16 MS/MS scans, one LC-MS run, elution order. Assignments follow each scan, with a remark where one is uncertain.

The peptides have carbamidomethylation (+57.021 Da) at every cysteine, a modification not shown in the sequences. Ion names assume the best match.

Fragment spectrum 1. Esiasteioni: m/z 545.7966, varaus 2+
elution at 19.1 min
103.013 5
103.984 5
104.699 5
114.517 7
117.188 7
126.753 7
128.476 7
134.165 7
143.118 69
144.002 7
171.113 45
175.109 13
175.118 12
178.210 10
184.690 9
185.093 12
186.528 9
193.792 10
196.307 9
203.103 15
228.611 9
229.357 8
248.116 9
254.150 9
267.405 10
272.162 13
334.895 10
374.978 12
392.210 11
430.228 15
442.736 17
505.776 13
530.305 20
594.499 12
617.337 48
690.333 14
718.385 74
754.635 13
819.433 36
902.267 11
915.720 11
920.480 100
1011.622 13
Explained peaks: y1+ +R = 175.118, y4+ +VQQ = 530.305, y5+ +S = 617.337, y6+ +T = 718.385, y7+ +T = 819.433, y8+ +T = 920.480, b2+ +AV = 171.113, b3+ +T = 272.162, b3-H2O+ = 254.150, a2+ = 143.118, int. TT-CO = 175.109, int. TT-H2O = 185.093, int. TT = 203.103
Top candidate: AVTTTSVQQR [firm]
Precursor error: +0.7 ppm
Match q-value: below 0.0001
Protein's organism: Flavobacterium johnsoniae

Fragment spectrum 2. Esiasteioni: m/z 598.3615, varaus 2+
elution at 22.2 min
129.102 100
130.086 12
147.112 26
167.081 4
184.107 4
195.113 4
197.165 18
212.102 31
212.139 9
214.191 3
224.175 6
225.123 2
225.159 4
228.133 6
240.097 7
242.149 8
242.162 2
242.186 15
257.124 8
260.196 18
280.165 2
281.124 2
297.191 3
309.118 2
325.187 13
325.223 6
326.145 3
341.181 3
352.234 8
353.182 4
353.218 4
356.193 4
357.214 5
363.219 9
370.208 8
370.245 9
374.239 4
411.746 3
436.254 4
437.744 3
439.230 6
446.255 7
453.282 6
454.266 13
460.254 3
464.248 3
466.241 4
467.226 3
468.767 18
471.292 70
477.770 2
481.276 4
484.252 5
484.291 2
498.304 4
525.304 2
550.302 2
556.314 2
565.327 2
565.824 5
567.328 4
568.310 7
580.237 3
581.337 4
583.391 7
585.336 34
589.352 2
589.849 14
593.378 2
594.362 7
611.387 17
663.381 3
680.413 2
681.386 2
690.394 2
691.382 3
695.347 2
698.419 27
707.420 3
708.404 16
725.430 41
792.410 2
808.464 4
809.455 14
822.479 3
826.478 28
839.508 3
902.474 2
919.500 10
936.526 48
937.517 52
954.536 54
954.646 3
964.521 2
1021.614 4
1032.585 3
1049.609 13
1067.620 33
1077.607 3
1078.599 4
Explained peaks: y1+ +K = 147.112, y2+ +I = 260.196, y3+ +N = 374.239, y4+ +P = 471.292, y5+ +N = 585.336, y6+ +I = 698.419, y7+ +Q = 826.478, y8+ +Q = 954.536, y8++ = 477.770, y9+ +I = 1067.620, b2+ +KI = 242.186, b3+ +Q = 370.245, b4+ +Q = 498.304, b5+ +I = 611.387, b6+ +N = 725.430, b6++ = 363.219, b7+ +P = 822.479, b7++ = 411.746, b8+ +N = 936.526, b8++ = 468.767, b9+ +I = 1049.609, b9++ = 525.304, y1-H2O+ = 129.102, y1-NH3+ = 130.086, y3-NH3+ = 357.214, y4-H2O+ = 453.282, y4-NH3+ = 454.266, y5-NH3+ = 568.310, y7-NH3+ = 809.455, y8-NH3+ = 937.517, b2-H2O+ = 224.175, b2-NH3+ = 225.159, b3-H2O+ = 352.234, b3-NH3+ = 353.218, b4-NH3+ = 481.276, b5-H2O+ = 593.378, b5-NH3+ = 594.362, b5-H2O++ = 297.191, b6-H2O+ = 707.420, b6-NH3+ = 708.404, b8-NH3+ = 919.500, b8-NH3++ = 460.254, b9-NH3+ = 1032.585, a2+ = 214.191, a5+ = 583.391, a9+ = 1021.614, p-H2O++ = 589.352, p-NH3++ = 589.849, int. NP-CO = 184.107, int. NP = 212.102, int. IN = 228.133, int. IQ = 242.149, int. QQ = 257.124, int. INP = 325.187, int. NPN = 326.145, int. QIN = 356.193, int. IQQ = 370.208, int. INPN = 439.230, int. QQIN = 484.252
Top candidate: KIQQINPNIK [firm]
Precursor error: -0.0 ppm
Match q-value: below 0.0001
Protein's organism: Flavobacterium johnsoniae

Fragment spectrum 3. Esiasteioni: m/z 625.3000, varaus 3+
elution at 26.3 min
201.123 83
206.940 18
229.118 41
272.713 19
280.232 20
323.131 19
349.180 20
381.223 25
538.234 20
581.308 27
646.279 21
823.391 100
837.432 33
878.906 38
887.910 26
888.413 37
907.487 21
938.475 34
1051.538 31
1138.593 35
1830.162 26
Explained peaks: y3+ +PHK = 381.223, y7+ = 837.432, y8+ +T = 938.475, y10+ +SI = 1138.593, y15++ = 823.391, y16++ +E = 887.910, b2+ +VE = 229.118, y16-H2O++ = 878.906, a2+ = 201.123, y16++ isotope = 888.413
Top candidate: VEGGDFMSITGERNPHK [good]
Precursor error: -0.4 ppm
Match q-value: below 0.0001
Protein's organism: Flavobacterium johnsoniae

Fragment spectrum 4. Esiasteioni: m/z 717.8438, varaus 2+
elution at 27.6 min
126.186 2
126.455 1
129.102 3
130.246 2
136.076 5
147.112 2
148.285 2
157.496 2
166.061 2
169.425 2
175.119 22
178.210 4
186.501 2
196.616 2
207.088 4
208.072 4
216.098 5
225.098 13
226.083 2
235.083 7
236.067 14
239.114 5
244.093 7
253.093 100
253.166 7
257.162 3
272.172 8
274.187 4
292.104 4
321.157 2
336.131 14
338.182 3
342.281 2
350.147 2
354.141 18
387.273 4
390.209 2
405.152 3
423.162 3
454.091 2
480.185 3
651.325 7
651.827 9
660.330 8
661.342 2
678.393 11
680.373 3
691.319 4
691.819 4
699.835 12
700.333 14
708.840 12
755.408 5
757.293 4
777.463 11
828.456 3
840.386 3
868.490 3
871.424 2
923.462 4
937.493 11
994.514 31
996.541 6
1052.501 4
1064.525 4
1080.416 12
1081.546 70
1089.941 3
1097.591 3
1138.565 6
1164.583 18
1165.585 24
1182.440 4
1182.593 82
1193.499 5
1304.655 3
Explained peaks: y1+ +R = 175.119, y2+ +V = 274.187, y3+ +L = 387.273, y5+ +YQ = 678.393, y6+ +V = 777.463, y7+ +C = 937.493, y8+ +G = 994.514, y9+ +S = 1081.546, y10+ +T = 1182.593, y11++ +H = 660.330, b2+ +DH = 253.093, b3+ +T = 354.141, b7+ = 757.293, y2-NH3+ = 257.162, y9-NH3+ = 1064.525, y10-H2O+ = 1164.583, y11-H2O++ = 651.325, b2-H2O+ = 235.083, b3-H2O+ = 336.131, b4-H2O+ = 423.162, b5-H2O+ = 480.185, a2+ = 225.098, p-H2O++ = 708.840, int. HT = 239.114, imm Y = 136.076, y11-H2O++ isotope = 651.827, y10-H2O+ isotope = 1165.585
Top candidate: DHTSGCVYQLVR [firm]
Precursor error: +0.6 ppm
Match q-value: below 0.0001
Protein's organism: Flavobacterium johnsoniae

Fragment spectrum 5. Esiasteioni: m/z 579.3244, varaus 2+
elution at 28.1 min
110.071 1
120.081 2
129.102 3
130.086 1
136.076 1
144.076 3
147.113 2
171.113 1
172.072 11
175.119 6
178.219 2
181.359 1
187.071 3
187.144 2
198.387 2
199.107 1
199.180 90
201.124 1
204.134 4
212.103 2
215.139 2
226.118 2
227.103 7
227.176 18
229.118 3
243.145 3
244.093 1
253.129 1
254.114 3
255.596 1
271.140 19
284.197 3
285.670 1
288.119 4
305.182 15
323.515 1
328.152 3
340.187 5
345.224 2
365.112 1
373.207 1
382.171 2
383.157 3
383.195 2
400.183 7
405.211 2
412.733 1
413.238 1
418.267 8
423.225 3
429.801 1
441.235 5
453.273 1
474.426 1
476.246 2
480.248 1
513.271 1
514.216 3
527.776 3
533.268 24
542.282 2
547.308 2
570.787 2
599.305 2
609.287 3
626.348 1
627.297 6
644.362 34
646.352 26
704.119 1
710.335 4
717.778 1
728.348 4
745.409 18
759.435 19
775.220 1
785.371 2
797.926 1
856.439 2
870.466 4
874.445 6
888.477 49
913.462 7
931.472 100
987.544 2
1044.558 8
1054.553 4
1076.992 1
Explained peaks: y1+ +K = 147.113, y2+ +G = 204.134, y3+ +T = 305.182, y4+ +I = 418.267, y5+ +E = 547.308, y6+ +P = 644.362, y7+ +T = 745.409, y7++ = 373.207, y8+ +E = 874.445, y9+ +G = 931.472, y10+ +I = 1044.558, b2+ +LI = 227.176, b3+ +G = 284.197, b4+ +E = 413.238, y1-H2O+ = 129.102, y1-NH3+ = 130.086, y6-H2O+ = 626.348, y8-H2O+ = 856.439, y9-H2O+ = 913.462, a2+ = 199.180, int. IG = 171.113, int. GE = 187.071, int. IT-CO = 187.144, int. TP = 199.107, int. IT = 215.139, int. PE = 227.103, int. GET = 288.119, int. ETP = 328.152, int. PEI = 340.187, int. TPEI = 441.235
Top candidate: LIGETPEITGK [firm]
Precursor error: +0.3 ppm
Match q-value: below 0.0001
Protein's organism: Flavobacterium johnsoniae
Likely interfering peptide: NGVEIIGATER (2+), giving b2+ = 172.072, y1+ = 175.119, b3+ = 271.140, b4+ = 400.183, y3+ = 405.211, y4+ = 476.246, y5+ = 533.268, y6+ = 646.352, y7+ = 759.435, y8+ = 888.477, y9+ = 987.544

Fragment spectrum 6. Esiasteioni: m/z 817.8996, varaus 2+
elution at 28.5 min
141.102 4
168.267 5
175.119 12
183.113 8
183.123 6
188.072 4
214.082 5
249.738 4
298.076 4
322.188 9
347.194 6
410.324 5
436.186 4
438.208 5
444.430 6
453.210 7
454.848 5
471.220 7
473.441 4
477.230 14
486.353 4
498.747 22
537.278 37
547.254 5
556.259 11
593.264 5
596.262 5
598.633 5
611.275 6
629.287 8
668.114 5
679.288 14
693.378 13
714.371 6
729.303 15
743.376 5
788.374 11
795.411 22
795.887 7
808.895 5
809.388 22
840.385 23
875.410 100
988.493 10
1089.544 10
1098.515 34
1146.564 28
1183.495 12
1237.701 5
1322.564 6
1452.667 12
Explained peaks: y4+ = 477.230, y6+ +SD = 679.288, y8+ +PV = 875.410, y8++ = 438.208, y9+ +I = 988.493, y10+ +T = 1089.544, y11+ +G = 1146.564, b3-H2O+ = 214.082, b6-H2O+ = 471.220, b8-H2O+ = 629.287, p-H2O++ = 808.895, p-NH3++ = 809.388
Top candidate: SSGSGLGTIPVSDTNDK [good]
Precursor error: +3.1 ppm
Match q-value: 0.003
Protein's organism: Flavobacterium johnsoniae

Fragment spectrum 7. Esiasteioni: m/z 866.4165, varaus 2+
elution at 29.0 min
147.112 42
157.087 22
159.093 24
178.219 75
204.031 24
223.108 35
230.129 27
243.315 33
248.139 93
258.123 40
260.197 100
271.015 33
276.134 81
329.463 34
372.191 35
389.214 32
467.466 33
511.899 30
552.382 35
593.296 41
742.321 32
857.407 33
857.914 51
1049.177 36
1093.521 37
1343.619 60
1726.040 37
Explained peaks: y1+ +K = 147.112, y2+ +L = 260.197, y5+ +SMD = 593.296, y9+ = 1093.521, y11+ +SY = 1343.619, b2+ +QF = 276.134, b3+ +I = 389.214, b2-H2O+ = 258.123, b3-NH3+ = 372.191, a2+ = 248.139, p-H2O++ = 857.407, p-NH3++ = 857.914
Top candidate: QFISYEDKQSMDLK [good]
Precursor error: -0.1 ppm
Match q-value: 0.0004
Protein's organism: Flavobacterium johnsoniae

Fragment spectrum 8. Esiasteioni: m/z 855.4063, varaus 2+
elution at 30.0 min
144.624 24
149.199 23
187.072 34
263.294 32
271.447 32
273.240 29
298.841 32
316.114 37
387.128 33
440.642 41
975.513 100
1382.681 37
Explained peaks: y9+ = 975.513, b2+ +DA = 187.072, b3+ +E = 316.114
Top candidate: DAEM(ox)SGKPFAAELAEK [tentative]

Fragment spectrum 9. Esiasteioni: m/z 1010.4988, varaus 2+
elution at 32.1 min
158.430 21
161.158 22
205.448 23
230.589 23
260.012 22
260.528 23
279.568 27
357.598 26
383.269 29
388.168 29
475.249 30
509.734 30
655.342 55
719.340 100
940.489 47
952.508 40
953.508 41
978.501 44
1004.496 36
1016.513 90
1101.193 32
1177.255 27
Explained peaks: y4+ = 475.249, y6+ +PM(ox) = 719.340, y9+ +PTV = 1016.513, b3+ +CNL = 388.168, b8+ = 1004.496, y6-CH4SO+ = 655.342, p-CH4SO++ = 978.501
Top candidate: CNLM(ox)LDKIPTVPM(ox)AQEK [good]
Precursor error: -0.4 ppm
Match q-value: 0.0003
Protein's organism: Flavobacterium johnsoniae

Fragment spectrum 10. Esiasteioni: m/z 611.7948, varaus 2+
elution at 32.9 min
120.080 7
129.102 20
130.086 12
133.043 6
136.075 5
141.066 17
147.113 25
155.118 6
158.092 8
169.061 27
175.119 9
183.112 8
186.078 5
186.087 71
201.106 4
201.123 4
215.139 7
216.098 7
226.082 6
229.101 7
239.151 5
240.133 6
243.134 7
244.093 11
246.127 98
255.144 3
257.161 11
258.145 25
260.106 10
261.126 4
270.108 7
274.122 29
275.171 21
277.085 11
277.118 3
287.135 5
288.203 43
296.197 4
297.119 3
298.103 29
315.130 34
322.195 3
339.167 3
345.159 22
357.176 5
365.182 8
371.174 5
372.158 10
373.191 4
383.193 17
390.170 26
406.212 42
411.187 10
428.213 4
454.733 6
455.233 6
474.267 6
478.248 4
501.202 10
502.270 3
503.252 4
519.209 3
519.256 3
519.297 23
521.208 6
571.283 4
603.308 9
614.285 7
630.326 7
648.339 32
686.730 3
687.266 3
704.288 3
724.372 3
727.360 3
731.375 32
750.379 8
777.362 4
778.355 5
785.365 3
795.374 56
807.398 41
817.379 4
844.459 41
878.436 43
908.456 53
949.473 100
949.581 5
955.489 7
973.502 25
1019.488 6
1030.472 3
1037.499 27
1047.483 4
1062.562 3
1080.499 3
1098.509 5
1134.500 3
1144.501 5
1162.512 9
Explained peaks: y1+ +K = 147.113, y2+ +Q = 275.171, y3+ +M = 406.212, y4+ +L = 519.297, y5+ +E = 648.339, y6+ +M(ox) = 795.374, y7+ +L = 908.456, y7++ = 454.733, y8+ +E = 1037.499, y8++ = 519.256, b2+ +AN = 186.087, b3+ +E = 315.130, b4+ +L = 428.213, b6+ +M(ox)E = 704.288, b7+ +L = 817.379, y1-H2O+ = 129.102, y1-NH3+ = 130.086, y2-H2O+ = 257.161, y2-NH3+ = 258.145, y4-NH3+ = 502.270, y5-H2O+ = 630.326, y6-CH4SO+ = 731.375, y6-H2O+ = 777.362, y7-CH4SO+ = 844.459, y8-CH4SO+ = 973.502, y8-H2O+ = 1019.488, b2-NH3+ = 169.061, b3-H2O+ = 297.119, b3-NH3+ = 298.103, b4-NH3+ = 411.187, b6-NH3+ = 687.266, a2+ = 158.092, a3+ = 287.135, int. NEL-H2O = 339.167, int. NEL = 357.176, int. ELM(ox)-H2O = 372.158, int. LMQ = 373.191, int. ELM(ox) = 390.170, int. LM(ox)EL = 503.252, int. ELM(ox)E = 519.209, int. M(ox)ELM = 521.208, y7++ isotope = 455.233
Top candidate: ANELM(ox)ELMQK [firm]
Precursor error: +1.4 ppm
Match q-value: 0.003
Protein's organism: Flavobacterium johnsoniae
Likely interfering peptide: CIAAGFEADIR (2+), giving y1+ = 175.119, b2+ = 274.122, y2+ = 288.203, b3+ = 345.159, y4+ = 474.267, y5+ = 603.308, y6+ = 750.379, y7+ = 807.398, y8+ = 878.436, y9+ = 949.473, y10+ = 1062.562

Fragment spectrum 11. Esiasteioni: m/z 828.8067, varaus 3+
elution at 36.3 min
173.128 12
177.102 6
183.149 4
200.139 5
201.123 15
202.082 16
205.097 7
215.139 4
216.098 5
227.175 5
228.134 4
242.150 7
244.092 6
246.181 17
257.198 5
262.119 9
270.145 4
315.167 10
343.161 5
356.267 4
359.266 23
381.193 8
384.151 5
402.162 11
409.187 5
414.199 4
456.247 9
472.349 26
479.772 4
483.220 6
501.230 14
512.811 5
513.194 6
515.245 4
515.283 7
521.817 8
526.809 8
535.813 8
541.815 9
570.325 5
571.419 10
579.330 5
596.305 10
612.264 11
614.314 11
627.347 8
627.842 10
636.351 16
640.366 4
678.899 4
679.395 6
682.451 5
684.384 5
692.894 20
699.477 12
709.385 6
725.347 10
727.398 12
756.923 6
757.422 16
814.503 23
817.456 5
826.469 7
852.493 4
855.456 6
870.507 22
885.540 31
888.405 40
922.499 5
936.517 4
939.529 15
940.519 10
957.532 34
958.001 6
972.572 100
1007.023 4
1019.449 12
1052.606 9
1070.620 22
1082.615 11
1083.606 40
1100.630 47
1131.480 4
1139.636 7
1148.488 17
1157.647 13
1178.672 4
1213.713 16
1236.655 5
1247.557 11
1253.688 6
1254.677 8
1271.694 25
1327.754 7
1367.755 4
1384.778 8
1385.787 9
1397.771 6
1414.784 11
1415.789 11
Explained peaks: y2+ +VK = 246.181, y3+ +L = 359.266, y4+ +L = 472.349, y5+ +V = 571.419, y6+ +Q = 699.477, y7+ +D = 814.503, y8+ +A = 885.540, y9+ +S = 972.572, y10+ +Q = 1100.630, y11+ +L = 1213.713, y12+ +N = 1327.754, y13+ +S = 1414.784, b2+ +KK = 257.198, b3+ +V = 356.267, b7+ = 757.422, b8+ +L = 870.507, b9+ +S = 957.532, b10+ +I = 1070.620, b10++ = 535.813, b11+ +S = 1157.647, b11++ = 579.330, b12+ +N = 1271.694, b12++ = 636.351, b13+ +L = 1384.778, b13++ = 692.894, b14++ +Q = 756.923, y6-NH3+ = 682.451, y10-H2O+ = 1082.615, y10-NH3+ = 1083.606, y10-H2O++ = 541.815, y13-NH3+ = 1397.771, b8-H2O+ = 852.493, b9-H2O+ = 939.529, b10-H2O+ = 1052.606, b10-H2O++ = 526.809, b11-H2O+ = 1139.636, b11-H2O++ = 570.325, b12-H2O+ = 1253.688, b12-NH3+ = 1254.677, b12-H2O++ = 627.347, b12-NH3++ = 627.842, b13-NH3+ = 1367.755, b13-NH3++ = 684.384, int. LS-CO = 173.128, int. NL-CO = 200.139, int. LS = 201.123, int. SN = 202.082, int. NT = 216.098, int. LL = 227.175, int. NL = 228.134, int. LQ = 242.150, int. DQ = 244.092, int. ISN = 315.167, int. DQV = 343.161, int. GNTE = 402.162, int. ADQV = 414.199, int. DQVL = 456.247, b13+ isotope = 1385.787, y13+ isotope = 1415.789
Top candidate: KKVGNTELSISNLQSADQVLLVK [firm]
Precursor error: +1.0 ppm
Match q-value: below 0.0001
Protein's organism: Flavobacterium johnsoniae
Likely interfering peptide: GFGFVEMPNDSEAQK (2+), giving b2+ = 205.097, b3+ = 262.119, b4+ = 409.187, y8+ = 888.405, y9+ = 1019.449, y10+ = 1148.488, y11+ = 1247.557

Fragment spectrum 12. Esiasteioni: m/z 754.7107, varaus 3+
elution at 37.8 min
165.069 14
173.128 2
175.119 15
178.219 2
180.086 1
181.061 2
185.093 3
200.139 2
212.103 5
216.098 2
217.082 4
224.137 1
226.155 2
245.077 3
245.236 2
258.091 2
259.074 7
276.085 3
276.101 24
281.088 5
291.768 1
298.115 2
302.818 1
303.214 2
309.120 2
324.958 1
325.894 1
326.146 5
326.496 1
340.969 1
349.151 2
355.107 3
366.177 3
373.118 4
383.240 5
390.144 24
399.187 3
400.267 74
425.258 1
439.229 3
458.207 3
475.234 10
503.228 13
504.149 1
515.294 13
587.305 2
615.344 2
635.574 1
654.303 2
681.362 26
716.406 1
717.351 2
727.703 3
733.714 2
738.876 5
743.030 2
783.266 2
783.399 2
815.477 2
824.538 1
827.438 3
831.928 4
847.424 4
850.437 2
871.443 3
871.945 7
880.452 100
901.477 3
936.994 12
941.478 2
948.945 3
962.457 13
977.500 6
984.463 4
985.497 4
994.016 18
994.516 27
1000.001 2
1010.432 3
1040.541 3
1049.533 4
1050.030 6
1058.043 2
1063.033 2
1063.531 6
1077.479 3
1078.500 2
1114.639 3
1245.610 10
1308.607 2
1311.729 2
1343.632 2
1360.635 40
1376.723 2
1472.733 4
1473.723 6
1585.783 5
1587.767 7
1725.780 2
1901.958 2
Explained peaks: y1+ +R = 175.119, y2+ +K = 303.214, y3+ +P = 400.267, y4+ +D = 515.294, y6+ +SD = 717.351, y8+ +FL = 977.500, y11++ +LRD = 681.362, y12++ +D = 738.876, y14++ +SV = 831.928, y15++ +P = 880.452, y16++ +I = 936.994, y17++ +N = 994.016, y18++ +Q = 1058.043, b2+ +M(ox)Q = 276.101, b3+ +N = 390.144, b4+ +I = 503.228, y3-NH3+ = 383.240, y15-H2O++ = 871.443, y15-NH3++ = 871.945, y17-NH3++ = 985.497, y18-NH3++ = 1049.533, b2-CH4SO+ = 212.103, b2-H2O+ = 258.091, b2-NH3+ = 259.074, b3-CH4SO+ = 326.146, b3-NH3+ = 373.118, b4-CH4SO+ = 439.229, a4+ = 475.234, int. PS = 185.093, int. PK = 226.155, int. PSVD = 399.187, y17++ isotope = 994.516, y18-NH3++ isotope = 1050.030
Top candidate: M(ox)QNIPSVDLRDFLSDDPKR [firm]
Precursor error: -0.3 ppm
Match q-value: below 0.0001
Protein's organism: Flavobacterium johnsoniae

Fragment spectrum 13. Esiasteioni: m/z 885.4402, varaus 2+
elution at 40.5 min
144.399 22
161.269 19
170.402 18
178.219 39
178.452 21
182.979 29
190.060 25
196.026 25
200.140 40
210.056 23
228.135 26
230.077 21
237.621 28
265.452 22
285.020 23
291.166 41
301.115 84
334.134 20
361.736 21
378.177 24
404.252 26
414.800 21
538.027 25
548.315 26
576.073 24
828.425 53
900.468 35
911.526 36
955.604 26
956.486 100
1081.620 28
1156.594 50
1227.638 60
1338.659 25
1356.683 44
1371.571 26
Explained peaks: y3+ +GSK = 291.166, y4+ +L = 404.252, y8+ = 828.425, y10+ +GA = 956.486, y12+ +SL = 1156.594, y13+ +A = 1227.638, y14+ +E = 1356.683, b3+ +ADN = 301.115, y14-H2O+ = 1338.659, int. NL-CO = 200.140, int. NL = 228.135, int. DN = 230.077
Top candidate: ADNLEASLGAGGYFLGSK [good]
Precursor error: +1.5 ppm
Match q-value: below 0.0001
Protein's organism: Flavobacterium johnsoniae

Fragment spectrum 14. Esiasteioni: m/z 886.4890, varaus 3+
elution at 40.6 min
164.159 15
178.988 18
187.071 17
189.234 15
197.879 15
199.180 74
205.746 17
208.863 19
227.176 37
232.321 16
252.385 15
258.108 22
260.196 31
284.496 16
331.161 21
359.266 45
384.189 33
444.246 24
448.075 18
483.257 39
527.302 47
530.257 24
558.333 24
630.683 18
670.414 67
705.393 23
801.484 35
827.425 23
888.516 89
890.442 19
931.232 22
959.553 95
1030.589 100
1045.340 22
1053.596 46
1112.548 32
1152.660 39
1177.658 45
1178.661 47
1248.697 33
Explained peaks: y2+ +IK = 260.196, y3+ +V = 359.266, y7+ = 801.484, y8+ +S = 888.516, y9+ +A = 959.553, y10+ +A = 1030.589, y11+ +F = 1177.658, y12+ +A = 1248.697, b2+ +LL = 227.176, b6+ = 670.414, b10+ = 1053.596, b10++ = 527.302, b11+ +V = 1152.660, b14++ +GEA = 705.393, a2+ = 199.180, int. GE = 187.071, int. GEA = 258.108, int. SDK = 331.161, int. PTNA = 384.189, int. LSDK = 444.246, int. PTNAV = 483.257, y11+ isotope = 1178.661
Top candidate: LLSDKLPTNAVGEAAFAASNTNIVIK [good]
Precursor error: +0.6 ppm
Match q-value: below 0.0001
Protein's organism: Flavobacterium johnsoniae

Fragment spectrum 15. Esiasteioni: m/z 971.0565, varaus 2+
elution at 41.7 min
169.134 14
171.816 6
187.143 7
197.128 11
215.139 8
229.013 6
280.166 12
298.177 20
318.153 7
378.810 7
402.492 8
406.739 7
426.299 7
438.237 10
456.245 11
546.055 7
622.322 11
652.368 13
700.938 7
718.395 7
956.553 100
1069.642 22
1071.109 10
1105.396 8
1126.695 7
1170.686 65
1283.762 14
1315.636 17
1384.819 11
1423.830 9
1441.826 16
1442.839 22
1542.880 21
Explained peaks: y10+ = 956.553, y11+ +I = 1069.642, y12+ +T = 1170.686, y13+ +I = 1283.762, y14+ +T = 1384.819, y15+ +G = 1441.826, y16+ +T = 1542.880, y15-H2O+ = 1423.830, int. PV-CO = 169.134, int. TI-CO = 187.143, int. PV = 197.128, int. TI = 215.139, int. TPV-H2O = 280.166, int. TPV = 298.177, int. PVTGT = 456.245, y15+ isotope = 1442.839
Top candidate: TTPVTGTITIPATAVLGATR [good]
Precursor error: +2.2 ppm
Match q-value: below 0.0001
Protein's organism: Flavobacterium johnsoniae

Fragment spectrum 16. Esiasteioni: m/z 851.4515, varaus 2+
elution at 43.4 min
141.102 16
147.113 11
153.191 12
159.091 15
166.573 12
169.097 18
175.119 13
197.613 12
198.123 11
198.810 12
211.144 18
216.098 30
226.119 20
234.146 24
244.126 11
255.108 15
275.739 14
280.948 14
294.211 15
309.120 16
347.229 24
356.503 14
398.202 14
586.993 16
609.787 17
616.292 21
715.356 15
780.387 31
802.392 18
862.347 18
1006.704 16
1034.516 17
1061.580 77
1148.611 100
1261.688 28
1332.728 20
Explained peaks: y1+ +K = 147.113, y2+ +S = 234.146, y3+ +L = 347.229, y9+ = 1061.580, y10+ +S = 1148.611, y11+ +L = 1261.688, y12+ +A = 1332.728, b2+ +NT = 216.098, b3-H2O+ = 255.108, int. PA-CO = 141.102, int. PA = 169.097, int. GPA = 226.119, int. PFNAW = 616.292, int. PFNAWV = 715.356, imm W = 159.091
Top candidate: NTGPALSPFNAWVLSK [firm]
Precursor error: -0.1 ppm
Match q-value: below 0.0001
Protein's organism: Flavobacterium johnsoniae

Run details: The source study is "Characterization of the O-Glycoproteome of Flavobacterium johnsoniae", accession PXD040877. The biological source of the sample is Flavobacterium johnsoniae UW101. Cells fractionated into membrane, soluble and culture fluid; SDS-PAGE, 12 gel bands excised, in-gel trypsin digestion; label-free LC-MS/MS on Orbitrap Fusion Lumos. Sample details: strain: UW101; extract: SDS-PAGE gel bands, trypsin digest. The digesting enzyme was trypsin. Data acquired on Orbitrap Fusion Lumos.